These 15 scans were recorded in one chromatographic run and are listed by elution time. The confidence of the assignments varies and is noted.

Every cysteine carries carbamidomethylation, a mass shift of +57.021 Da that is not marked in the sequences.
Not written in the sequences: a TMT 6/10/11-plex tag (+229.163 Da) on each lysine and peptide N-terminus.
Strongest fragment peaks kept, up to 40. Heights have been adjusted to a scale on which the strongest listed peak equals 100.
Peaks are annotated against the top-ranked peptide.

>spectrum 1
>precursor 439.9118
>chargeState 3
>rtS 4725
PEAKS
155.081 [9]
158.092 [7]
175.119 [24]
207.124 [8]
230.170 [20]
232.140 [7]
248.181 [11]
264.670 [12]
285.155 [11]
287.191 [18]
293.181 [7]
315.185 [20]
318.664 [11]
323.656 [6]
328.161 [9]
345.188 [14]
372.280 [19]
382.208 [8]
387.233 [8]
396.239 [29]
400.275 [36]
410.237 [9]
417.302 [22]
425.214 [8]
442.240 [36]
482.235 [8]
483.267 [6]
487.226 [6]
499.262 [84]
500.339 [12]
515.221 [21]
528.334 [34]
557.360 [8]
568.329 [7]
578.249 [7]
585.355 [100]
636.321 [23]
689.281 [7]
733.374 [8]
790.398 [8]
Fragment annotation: 155.081 (internal GP); 158.092 (y1-NH3); 175.119 (y1); 230.170 (tag ion); 232.140 (y2); 287.191 (b1); 318.664 (y6++); 328.161 (y3-NH3); 345.188 (y3); 372.280 (a2); 400.275 (b2); 410.237 (b6++); 425.214 (y4-NH3); 442.240 (y4); 482.235 (y5-NH3); 499.262 (y5); 500.339 (a3); 528.334 (b3); 557.360 (a4); 568.329 (b4-NH3); 585.355 (b4); 636.321 (y6); 733.374 (y7); 790.398 (y8)
Best hit: GLQGPHGPP[Oxidation]GR [0.75]
Observed mass: 1316.714 Da

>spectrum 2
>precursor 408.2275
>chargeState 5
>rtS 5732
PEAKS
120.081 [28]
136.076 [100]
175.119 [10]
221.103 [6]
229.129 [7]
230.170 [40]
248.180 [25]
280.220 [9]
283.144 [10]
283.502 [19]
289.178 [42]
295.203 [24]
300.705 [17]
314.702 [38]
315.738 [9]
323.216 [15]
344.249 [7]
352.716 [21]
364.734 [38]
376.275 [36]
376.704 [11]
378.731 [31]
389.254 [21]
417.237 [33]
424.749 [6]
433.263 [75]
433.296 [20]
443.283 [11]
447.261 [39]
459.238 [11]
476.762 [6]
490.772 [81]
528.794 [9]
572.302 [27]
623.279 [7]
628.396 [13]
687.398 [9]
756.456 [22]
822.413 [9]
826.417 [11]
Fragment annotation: 120.081 (imm F); 136.076 (imm Y); 230.170 (tag ion); 295.203 (y3++); 314.702 (b3++); 352.716 (y4++); 376.275 (y1); 378.731 (b4++); 417.237 (y5++); 433.296 (y2); 447.261 (b5++); 490.772 (y6++); 528.794 (b6++); 572.302 (y7++); 628.396 (b3); 687.398 (y4-NH3); 756.456 (b4); 822.413 (b11-NH3++)
Best hit: RIEQHYFEDRGK picked at isotope +1 [0.99]
Formula: C85[13C]8H144N24[15N]2O25; Calculated monoisotopic mass: 2035.1005 Da; Share of listed intensity explained: 61%; Observed mass: 2036.101 Da (M+1 peak)

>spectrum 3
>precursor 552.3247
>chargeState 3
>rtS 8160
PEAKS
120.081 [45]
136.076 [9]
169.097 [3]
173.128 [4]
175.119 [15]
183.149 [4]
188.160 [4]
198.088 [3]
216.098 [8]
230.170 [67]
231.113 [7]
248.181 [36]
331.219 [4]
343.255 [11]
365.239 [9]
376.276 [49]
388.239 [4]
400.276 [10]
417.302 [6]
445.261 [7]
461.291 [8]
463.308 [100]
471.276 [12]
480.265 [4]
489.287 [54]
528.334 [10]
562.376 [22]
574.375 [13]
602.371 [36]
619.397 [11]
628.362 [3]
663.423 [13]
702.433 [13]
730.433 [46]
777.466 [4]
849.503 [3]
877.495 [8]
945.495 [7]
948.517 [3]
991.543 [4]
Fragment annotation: 120.081 (imm F); 198.088 (internal NT-H2O); 216.098 (internal NT); 230.170 (tag ion); 331.219 (b1); 376.276 (y1); 388.239 (b2); 461.291 (a3); 463.308 (y2); 471.276 (b3-H2O); 489.287 (b3); 562.376 (y3); 574.375 (a4); 602.371 (b4); 663.423 (y4); 702.433 (a5); 730.433 (b5); 777.466 (y5); 849.503 (a6); 877.495 (b6); 991.543 (b7)
Best hit: TGTLQFNTVSK picked at isotope +1 [0.99]
Formula: C68[13C]8H126N16[15N]2O22; Calculated monoisotopic mass: 1652.9503 Da; Share of listed intensity explained: 76%; Observed mass: 1653.952 Da (M+1 peak)

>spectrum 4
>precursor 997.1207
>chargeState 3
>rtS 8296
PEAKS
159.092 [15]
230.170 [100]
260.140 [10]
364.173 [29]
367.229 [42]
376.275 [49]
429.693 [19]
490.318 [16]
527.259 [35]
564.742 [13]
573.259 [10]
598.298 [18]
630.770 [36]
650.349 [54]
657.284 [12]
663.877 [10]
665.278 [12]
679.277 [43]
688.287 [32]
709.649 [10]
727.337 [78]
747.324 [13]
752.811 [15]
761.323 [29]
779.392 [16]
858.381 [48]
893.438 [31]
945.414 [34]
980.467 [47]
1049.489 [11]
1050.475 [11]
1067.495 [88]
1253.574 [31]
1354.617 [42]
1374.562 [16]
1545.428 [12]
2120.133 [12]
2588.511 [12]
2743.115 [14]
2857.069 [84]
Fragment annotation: 159.092 (imm W); 230.170 (tag ion); 364.173 (b4++); 367.229 (b1); 376.275 (y1); 429.693 (b5++); 490.318 (y2); 527.259 (b2); 564.742 (b8-H2O++); 598.298 (b3); 630.770 (b9++); 650.349 (y3); 679.277 (b10-NH3++); 727.337 (b4); 752.811 (b11-NH3++); 761.323 (b11++); 779.392 (y4); 858.381 (b5); 893.438 (y5); 945.414 (b6); 980.467 (y6); 1049.489 (y7-H2O); 1050.475 (y7-NH3); 1067.495 (y7); 1253.574 (y8); 1354.617 (y9); 1374.562 (b10)
Best hit: HCAEMSSNNNFLTWSSNECNK picked at isotope +1 [0.99]
Formula: C118[13C]8H192N34[15N]2O42S3; Calculated monoisotopic mass: 2987.3366 Da; Share of listed intensity explained: 80%; Observed mass: 2988.340 Da (M+1 peak)

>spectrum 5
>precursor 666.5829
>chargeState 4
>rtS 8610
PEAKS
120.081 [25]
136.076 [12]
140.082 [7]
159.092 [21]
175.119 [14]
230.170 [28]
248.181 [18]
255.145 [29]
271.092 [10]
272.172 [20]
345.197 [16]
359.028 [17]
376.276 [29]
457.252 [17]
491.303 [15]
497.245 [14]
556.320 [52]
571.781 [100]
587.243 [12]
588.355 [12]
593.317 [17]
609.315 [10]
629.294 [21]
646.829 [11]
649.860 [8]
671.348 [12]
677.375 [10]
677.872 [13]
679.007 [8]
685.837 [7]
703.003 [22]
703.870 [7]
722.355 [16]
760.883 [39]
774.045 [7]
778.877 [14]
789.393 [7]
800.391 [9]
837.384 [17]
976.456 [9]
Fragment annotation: 120.081 (imm F); 159.092 (imm W); 175.119 (y1); 230.170 (tag ion); 255.145 (y2-NH3); 272.172 (y2); 345.197 (b1); 457.252 (y4); 497.245 (b6++); 556.320 (y5); 571.781 (y10++); 593.317 (b3); 609.315 (y15+++); 629.294 (y11++); 646.829 (b8++); 671.348 (y6); 685.837 (y12++); 703.003 (b15+++); 722.355 (b4); 760.883 (b10++); 778.877 (y13++); 789.393 (b11++); 800.391 (y7); 837.384 (b5); 976.456 (b6-NH3)
Best hit: DFTEDRIWLN[Deamidated]GREEDVGQPR picked at isotope +1 [0.90]
Formula: C112[13C]4H177N32[15N]O39; Calculated monoisotopic mass: 2661.2986 Da; Share of listed intensity explained: 75%; Observed mass: 2662.302 Da (M+1 peak)

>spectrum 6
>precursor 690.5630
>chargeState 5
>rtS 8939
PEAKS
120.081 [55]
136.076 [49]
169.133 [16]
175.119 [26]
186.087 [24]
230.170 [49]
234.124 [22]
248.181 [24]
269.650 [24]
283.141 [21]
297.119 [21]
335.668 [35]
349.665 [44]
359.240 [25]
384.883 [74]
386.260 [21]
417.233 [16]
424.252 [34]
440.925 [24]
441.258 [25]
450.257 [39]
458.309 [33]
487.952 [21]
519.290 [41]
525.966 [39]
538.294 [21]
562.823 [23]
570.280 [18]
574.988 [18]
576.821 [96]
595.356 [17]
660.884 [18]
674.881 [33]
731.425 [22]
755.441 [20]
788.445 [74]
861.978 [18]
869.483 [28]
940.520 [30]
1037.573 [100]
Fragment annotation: 120.081 (imm F); 136.076 (imm Y); 175.119 (y1); 186.087 (internal AN); 230.170 (tag ion); 269.650 (b3++); 283.141 (internal PAN); 349.665 (b4++); 359.240 (y3); 384.883 (b6+++); 417.233 (b7+++); 424.252 (b2); 450.257 (b8+++); 458.309 (y4); 487.952 (b9+++); 525.966 (b10+++); 538.294 (b3); 574.988 (b11+++); 576.821 (b6++); 674.881 (b8++); 731.425 (b9++); 755.441 (y7-CH4SO); 788.445 (b10++); 861.978 (b11++); 869.483 (y8-CH4SO); 940.520 (y9-CH4SO); 1037.573 (y10-CH4SO)
Best hit: GHNCPKPVLNFYEANFPANVM[Oxidation]DVIAR picked at isotope +1 [0.80]; else GHNCPKPVLNFYEANFP[Oxidation]ANVMDVIAR picked at isotope +1 [0.05]
The site of the modification is ambiguous.
Observed mass: 3447.779 Da (M+1 peak)

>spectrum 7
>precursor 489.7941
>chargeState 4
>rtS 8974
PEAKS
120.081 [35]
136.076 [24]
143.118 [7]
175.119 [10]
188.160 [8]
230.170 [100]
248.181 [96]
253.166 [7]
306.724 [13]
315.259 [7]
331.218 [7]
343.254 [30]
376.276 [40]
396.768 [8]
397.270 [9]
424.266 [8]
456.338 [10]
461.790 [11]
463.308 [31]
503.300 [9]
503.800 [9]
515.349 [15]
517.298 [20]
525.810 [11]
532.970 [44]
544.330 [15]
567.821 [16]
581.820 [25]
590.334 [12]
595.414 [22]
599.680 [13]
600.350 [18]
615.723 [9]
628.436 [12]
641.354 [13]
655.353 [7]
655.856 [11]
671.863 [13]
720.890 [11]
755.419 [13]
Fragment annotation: 120.081 (imm F); 136.076 (imm Y); 230.170 (tag ion); 306.724 (b3++); 315.259 (a1); 343.254 (b1); 376.276 (y1); 396.768 (y4++); 397.270 (y4++ isotope); 456.338 (b2); 515.349 (y2-NH3); 517.298 (b6++); 525.810 (y6++); 581.820 (b7++); 590.334 (y7++); 595.414 (b3-NH3); 628.436 (y3-NH3); 655.353 (b8++); 655.856 (b8++ isotope); 671.863 (y8++)
Best hit: LLRYEEEFLRK picked at isotope +2 [0.90]
Formula: C85[13C]8H150N20[15N]2O23; Calculated monoisotopic mass: 1953.1453 Da; Share of listed intensity explained: 55%; Observed mass: 1955.147 Da (M+2 peak)

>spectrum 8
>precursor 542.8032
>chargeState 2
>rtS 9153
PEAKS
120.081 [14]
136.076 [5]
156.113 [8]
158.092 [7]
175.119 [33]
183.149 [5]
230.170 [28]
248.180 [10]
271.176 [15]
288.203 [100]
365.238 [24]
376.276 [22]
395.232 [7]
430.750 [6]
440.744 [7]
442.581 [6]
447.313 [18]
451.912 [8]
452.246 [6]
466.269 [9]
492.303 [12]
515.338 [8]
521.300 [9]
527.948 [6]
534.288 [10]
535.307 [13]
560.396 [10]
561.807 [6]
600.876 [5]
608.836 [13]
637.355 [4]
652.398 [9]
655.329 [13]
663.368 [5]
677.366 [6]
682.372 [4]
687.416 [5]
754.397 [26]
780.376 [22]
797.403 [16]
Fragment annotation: 158.092 (y1-NH3); 175.119 (y1); 230.170 (tag ion); 655.329 (y5); 663.368 (b4)
Best hit: QAHPVM[Oxidation]R picked at isotope +1 [0.40]; else SEVHDLR [0.15]; else QAHP[Oxidation]VMR picked at isotope +1 [0.05]
Observed mass: 1083.592 Da (M+1 peak)

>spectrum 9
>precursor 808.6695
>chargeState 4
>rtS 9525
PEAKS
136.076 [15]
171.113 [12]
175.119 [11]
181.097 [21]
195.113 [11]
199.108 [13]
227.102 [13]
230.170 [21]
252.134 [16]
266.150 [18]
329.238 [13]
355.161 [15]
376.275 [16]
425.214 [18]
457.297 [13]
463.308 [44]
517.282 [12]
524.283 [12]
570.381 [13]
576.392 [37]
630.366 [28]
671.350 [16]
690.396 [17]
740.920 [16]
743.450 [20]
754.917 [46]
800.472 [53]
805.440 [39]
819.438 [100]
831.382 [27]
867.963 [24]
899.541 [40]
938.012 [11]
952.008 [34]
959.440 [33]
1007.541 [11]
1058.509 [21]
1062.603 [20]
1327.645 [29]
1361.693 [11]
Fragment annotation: 136.076 (imm Y); 171.113 (internal AV); 175.119 (y1); 181.097 (internal PT-H2O); 195.113 (internal PP); 199.108 (internal PT); 227.102 (internal EP); 230.170 (tag ion); 266.150 (internal PPA); 329.238 (b1); 355.161 (internal PGAE); 425.214 (y3); 457.297 (b2); 524.283 (y4); 570.381 (b3); 671.350 (y5); 690.396 (b11++); 754.917 (b12++); 819.438 (b13++); 831.382 (y6); 867.963 (b14++); 952.008 (b16++); 959.440 (y7); 1058.509 (y8); 1327.645 (y11)
Best hit: VQLLEDRAPGAEEPPAPTAVQCFVYSR picked at isotope +2 [0.99]
Formula: C140[13C]4H226N37[15N]O44S; Calculated monoisotopic mass: 3228.6440 Da; Share of listed intensity explained: 60%; Observed mass: 3230.649 Da (M+2 peak)

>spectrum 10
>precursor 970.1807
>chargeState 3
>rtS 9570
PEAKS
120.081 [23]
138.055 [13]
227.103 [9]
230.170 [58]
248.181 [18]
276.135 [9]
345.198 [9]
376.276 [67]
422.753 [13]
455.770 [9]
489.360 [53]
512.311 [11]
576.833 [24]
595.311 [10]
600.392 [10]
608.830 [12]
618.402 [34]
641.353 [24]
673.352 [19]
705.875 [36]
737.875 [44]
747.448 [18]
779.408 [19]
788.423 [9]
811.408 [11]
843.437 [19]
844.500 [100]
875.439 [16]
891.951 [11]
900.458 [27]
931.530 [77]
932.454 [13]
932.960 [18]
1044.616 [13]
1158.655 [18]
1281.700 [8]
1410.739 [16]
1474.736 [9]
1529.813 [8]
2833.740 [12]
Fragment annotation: 120.081 (imm F); 227.103 (internal PE); 230.170 (tag ion); 276.135 (internal FQ); 345.198 (b1); 376.276 (y1); 422.753 (y5++); 489.360 (y2); 600.392 (y3-H2O); 608.830 (b8++); 618.402 (y3); 673.352 (b9++); 737.875 (b10++); 747.448 (y4); 811.408 (b11++); 844.500 (y5); 875.439 (b12++); 931.530 (y6); 932.454 (b13++); 932.960 (b13++ isotope); 1044.616 (y7); 1158.655 (y8); 1281.700 (b9-CH4SO); 1410.739 (b10-CH4SO); 1474.736 (b10)
Best hit: DRQM[Oxidation]VVLEEEFQNISPEELK picked at isotope +1 [0.99]
Formula: C121[13C]8H209N29[15N]2O42S; Calculated monoisotopic mass: 2906.5101 Da; Share of listed intensity explained: 73%; Observed mass: 2907.520 Da (M+1 peak)

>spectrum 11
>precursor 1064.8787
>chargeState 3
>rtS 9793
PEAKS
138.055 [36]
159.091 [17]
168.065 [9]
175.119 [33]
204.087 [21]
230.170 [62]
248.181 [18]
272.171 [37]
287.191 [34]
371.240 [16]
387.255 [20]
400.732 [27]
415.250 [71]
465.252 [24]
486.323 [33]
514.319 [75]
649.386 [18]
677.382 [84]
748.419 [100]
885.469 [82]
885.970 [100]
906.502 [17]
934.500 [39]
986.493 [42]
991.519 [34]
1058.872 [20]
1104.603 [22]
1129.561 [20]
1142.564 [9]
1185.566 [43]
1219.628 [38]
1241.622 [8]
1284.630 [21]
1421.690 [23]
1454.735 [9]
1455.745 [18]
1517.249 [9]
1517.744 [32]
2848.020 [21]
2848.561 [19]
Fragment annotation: 159.091 (imm W); 175.119 (y1); 230.170 (tag ion); 272.171 (y2); 287.191 (b1); 371.240 (y3); 387.255 (a2); 400.732 (y6++); 415.250 (b2); 465.252 (y7++); 486.323 (a3); 514.319 (b3); 649.386 (a4); 677.382 (b4); 748.419 (b5); 885.469 (y16++); 885.970 (y16++ isotope); 906.502 (a6); 934.500 (b6); 986.493 (y18++); 991.519 (b7); 1104.603 (b8); 1185.566 (y10-NH3); 1219.628 (b9); 1284.630 (y11-NH3); 1421.690 (b11); 1454.735 (y13-NH3); 1455.745 (y13-NH3 isotope)
Best hit: GQVYAWGLDSDGQLGLVGSEECIRVPR picked at isotope +2 [0.99]
Formula: C136[13C]4H221N38[15N]O44S; Calculated monoisotopic mass: 3189.6080 Da; Share of listed intensity explained: 84%; Observed mass: 3191.614 Da (M+2 peak)

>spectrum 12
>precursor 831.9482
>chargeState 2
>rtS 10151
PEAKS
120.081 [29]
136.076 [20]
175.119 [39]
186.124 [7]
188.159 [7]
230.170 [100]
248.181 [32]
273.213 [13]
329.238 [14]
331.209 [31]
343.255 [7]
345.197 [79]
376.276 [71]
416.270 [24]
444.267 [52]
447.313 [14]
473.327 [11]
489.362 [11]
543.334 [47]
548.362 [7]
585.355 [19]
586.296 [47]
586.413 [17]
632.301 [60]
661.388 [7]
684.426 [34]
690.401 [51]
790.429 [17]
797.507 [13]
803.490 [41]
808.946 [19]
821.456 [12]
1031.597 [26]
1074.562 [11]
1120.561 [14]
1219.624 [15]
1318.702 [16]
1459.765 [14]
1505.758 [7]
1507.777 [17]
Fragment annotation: 120.081 (imm F); 175.119 (y1); 230.170 (tag ion); 331.209 (y3); 345.197 (b1); 416.270 (a2); 444.267 (b2); 543.334 (b3); 632.301 (y6); 690.401 (b4); 803.490 (b5); 1031.597 (b7); 1120.561 (y10); 1219.624 (y11); 1318.702 (y12)
Best hit: DVVFLLDGS[Formyl]EGVR [0.85]
Formula: C71[13C]4H120N17[15N]O24; Calculated monoisotopic mass: 1661.8827 Da; Precursor mass error: -0.5 ppm; Share of listed intensity explained: 58%; Observed mass: 1661.882 Da

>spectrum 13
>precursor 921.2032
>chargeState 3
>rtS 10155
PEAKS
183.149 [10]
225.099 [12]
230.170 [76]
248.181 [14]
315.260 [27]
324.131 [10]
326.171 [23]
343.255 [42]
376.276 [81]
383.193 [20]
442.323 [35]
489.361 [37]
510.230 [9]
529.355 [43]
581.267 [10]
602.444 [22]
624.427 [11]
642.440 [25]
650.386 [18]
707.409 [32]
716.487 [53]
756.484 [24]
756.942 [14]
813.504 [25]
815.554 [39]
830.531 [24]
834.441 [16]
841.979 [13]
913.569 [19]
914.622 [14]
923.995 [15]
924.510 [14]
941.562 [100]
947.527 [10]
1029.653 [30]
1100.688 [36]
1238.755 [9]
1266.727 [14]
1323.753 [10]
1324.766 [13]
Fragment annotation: 225.099 (internal SH); 230.170 (tag ion); 315.260 (a1); 324.131 (internal HAD); 326.171 (internal PLD); 343.255 (b1); 376.276 (y1); 383.193 (internal PLDG); 442.323 (b2); 489.361 (y2); 529.355 (b3); 602.444 (y3); 624.427 (b4-H2O); 642.440 (b4); 716.487 (y4); 756.484 (b5); 813.504 (b6); 815.554 (y5); 913.569 (a7); 914.622 (y6); 923.995 (b16++); 941.562 (b7); 1029.653 (y7); 1100.688 (y8); 1266.727 (b10); 1323.753 (b11); 1324.766 (b11 isotope)
Best hit: IVSINGQPLDGLSHADVVNLLK picked at isotope +1 [0.99]
Formula: C118[13C]8H212N30[15N]2O36; Calculated monoisotopic mass: 2759.5951 Da; Share of listed intensity explained: 82%; Observed mass: 2760.588 Da (M+1 peak)

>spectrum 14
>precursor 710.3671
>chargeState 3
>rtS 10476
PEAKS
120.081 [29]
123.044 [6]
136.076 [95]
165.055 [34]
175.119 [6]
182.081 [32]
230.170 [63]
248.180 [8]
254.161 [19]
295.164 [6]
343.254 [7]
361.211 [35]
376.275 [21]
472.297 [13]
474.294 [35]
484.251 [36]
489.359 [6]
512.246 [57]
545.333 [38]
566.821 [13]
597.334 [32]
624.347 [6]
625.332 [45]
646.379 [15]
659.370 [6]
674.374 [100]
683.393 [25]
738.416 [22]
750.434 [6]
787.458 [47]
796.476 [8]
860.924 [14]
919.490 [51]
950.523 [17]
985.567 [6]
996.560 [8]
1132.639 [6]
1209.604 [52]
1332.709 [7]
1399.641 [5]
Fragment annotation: 136.076 (imm Y); 182.081 (y1); 230.170 (tag ion); 254.161 (internal PR); 295.164 (y2); 361.211 (b1); 474.294 (b2); 512.246 (internal PREE); 545.333 (b3); 625.332 (internal PREEL); 646.379 (a4); 674.374 (b4); 738.416 (internal PREELL); 787.458 (b5); 860.924 (b13++); 919.490 (y7); 950.523 (b6); 1209.604 (b9)
Best hit: MLAELYGSDPREELLY picked at isotope +1 [0.99]
Formula: C93[13C]4H151N20[15N]O30S; Calculated monoisotopic mass: 2127.0761 Da; Share of listed intensity explained: 72%; Observed mass: 2128.079 Da (M+1 peak)

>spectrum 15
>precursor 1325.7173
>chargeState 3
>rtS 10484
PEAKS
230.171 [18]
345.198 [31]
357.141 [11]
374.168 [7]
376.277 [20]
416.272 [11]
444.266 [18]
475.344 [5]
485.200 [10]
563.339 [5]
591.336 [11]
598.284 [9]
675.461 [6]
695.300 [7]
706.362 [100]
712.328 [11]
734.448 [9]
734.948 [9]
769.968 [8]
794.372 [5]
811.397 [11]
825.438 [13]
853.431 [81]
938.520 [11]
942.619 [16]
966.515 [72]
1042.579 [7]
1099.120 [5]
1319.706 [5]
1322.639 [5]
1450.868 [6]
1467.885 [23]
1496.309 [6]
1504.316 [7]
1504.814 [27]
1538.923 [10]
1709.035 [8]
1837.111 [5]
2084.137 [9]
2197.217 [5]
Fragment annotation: 230.171 (tag ion); 345.198 (b1); 357.141 (internal PGSD); 376.277 (y1); 416.272 (a2); 444.266 (b2); 475.344 (y2); 485.200 (internal PGSDQ); 563.339 (a3); 591.336 (b3); 598.284 (internal PGSDQL); 675.461 (y4); 706.362 (b4); 734.448 (y12++); 734.948 (y12++ isotope); 769.968 (y13++); 825.438 (a5); 853.431 (b5); 938.520 (a6); 942.619 (y7); 966.515 (b6); 1042.579 (y18++); 1099.120 (y19++); 1322.639 (b10); 1450.868 (y12-NH3); 1467.885 (y12); 1504.316 (y27++); 1504.814 (y27++ isotope); 1538.923 (y13); 1709.035 (y15); 2084.137 (y18); 2197.217 (y19)
Best hit: DVFDFIPGSDQLNVISCQGLAPSQGRPGLSLVK picked at isotope +2 [0.95]
Formula: C171[13C]8H288N44[15N]2O53S; Calculated monoisotopic mass: 3972.1185 Da; Share of listed intensity explained: 91%; Observed mass: 3974.130 Da (M+2 peak)

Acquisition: Organism: Homo sapiens. Sample details: material: lung tissue; clinical group: never-smoker lung adenocarcinoma without EGFR or ALK alteration; extract: tryptic peptides, high-pH reversed-phase fraction, global proteome; fraction: 15. Proteins were cut into peptides with trypsin. Instrument: Q Exactive, HCD.